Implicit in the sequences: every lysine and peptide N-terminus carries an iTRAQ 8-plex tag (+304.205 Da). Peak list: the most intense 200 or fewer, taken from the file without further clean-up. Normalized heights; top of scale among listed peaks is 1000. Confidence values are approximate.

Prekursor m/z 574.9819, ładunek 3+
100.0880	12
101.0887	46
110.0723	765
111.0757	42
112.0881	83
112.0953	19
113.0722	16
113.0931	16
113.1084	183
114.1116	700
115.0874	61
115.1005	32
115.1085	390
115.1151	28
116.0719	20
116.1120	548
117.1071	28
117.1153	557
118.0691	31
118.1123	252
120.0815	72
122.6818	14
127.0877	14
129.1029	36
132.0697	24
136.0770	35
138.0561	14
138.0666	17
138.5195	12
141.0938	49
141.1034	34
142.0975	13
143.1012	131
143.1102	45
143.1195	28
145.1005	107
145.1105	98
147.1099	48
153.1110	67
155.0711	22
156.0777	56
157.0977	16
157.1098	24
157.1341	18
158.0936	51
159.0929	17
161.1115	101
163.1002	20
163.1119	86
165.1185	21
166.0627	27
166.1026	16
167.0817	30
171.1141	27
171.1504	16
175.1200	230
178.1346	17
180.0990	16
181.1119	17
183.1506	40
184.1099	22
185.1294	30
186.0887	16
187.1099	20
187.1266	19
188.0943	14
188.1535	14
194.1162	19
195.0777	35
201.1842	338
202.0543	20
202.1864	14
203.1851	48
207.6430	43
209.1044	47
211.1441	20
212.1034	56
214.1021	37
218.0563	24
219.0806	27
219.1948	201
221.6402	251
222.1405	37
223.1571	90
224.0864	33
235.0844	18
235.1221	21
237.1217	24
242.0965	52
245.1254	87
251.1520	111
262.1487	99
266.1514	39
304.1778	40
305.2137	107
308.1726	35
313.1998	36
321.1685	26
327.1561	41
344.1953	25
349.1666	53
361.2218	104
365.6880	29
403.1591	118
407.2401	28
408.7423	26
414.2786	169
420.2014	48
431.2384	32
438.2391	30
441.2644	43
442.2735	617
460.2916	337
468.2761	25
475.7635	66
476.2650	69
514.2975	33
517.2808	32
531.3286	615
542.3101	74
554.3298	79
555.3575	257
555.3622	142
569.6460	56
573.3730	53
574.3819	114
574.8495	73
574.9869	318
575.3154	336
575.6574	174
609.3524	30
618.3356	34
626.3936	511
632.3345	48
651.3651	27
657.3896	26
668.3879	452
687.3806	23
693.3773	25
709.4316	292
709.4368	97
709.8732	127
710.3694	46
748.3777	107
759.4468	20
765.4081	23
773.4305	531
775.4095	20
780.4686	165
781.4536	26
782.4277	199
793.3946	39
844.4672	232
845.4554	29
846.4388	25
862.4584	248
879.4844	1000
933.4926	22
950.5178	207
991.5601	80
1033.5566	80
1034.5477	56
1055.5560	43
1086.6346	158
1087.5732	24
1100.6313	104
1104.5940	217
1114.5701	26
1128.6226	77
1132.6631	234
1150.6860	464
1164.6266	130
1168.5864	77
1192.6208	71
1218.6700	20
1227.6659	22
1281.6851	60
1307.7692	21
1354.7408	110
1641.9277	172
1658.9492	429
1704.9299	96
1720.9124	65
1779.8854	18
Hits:
1) HLAM[Oxidation]APNHAVVSR (99%)
Chemical formula: C67[13C]7H123N24[15N]O20S
Calculated mass: 1721.9302 Da
Mass error: -3.7 ppm
Backbone bonds with an ion: 12 of 12
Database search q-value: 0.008
Species: Homo sapiens
Residues the ladder does not order: none
Labelled peaks: imm H (110.07) | imm H 13C (111.08) | imm R-NH3 (112.09) | imm R-NH3 13C (113.09) | reporter (113.11) | reporter (114.11) | reporter (115.11) | reporter (115.12) | reporter (116.11) | reporter (117.11) | reporter (117.12) | reporter (118.11) | internal AV-CO (143.12) | y1-H2O (157.11) | internal LA-CO (157.13) | y1-NH3 (158.09) | internal AV (171.11) | y1 (175.12) | y3++ (181.11) | internal PN-CO (184.11) | internal LA (185.13) | internal VS (187.11) | internal HA (209.10) | internal PN (212.10) | internal AM[Oxidation] (219.08) | b1++ (221.64) | b1++ 13C (222.14) | y2-NH3 (245.13) | y2 (262.15) | whole tag (305.21) | internal HAV (308.17) | y3-NH3 (344.20) | internal PNH (349.17) | y3 (361.22) | internal HAVV (407.24) | a1 (414.28) | internal APNH (420.20) | y8-H2O++ (431.24) | b1 (442.27) | y4 (460.29) | y9++ (475.76) | y9++ 13C (476.27) | y5-NH3 (514.30) | y5 (531.33) | b2 (555.36) | precursor+++ (574.99) | precursor+++ 13C (575.32) | precursor+++ 13C2 (575.66) | internal PNHAVV (618.34) | b3 (626.39) | b9++ (632.33) | y6-NH3 (651.37) | y6 (668.39) | b4-CH4SO (709.43) | y7-NH3 (765.41) | b4 (773.43) | b5-CH4SO (780.47) | y7 (782.43) | b5 (844.47) | y8-NH3 (862.46) | y8 (879.48) | y9-NH3 (933.49) | y9 (950.52) | b7-CH4SO (991.56) | y10-CH4SO (1033.56) | y10-CH4SO 13C (1034.55) | b7 (1055.56) | y11-CH4SO (1104.59) | b8-CH4SO (1128.62) | a8 (1164.63) | y11 (1168.59) | b8 (1192.62) | y12 (1281.69)

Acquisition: The sample derives from Homo sapiens. Protease for the digest: trypsin. Tandem mass spectra were obtained on Q Exactive. Fragments with a clear isotope pattern were recalculated as singly charged ions.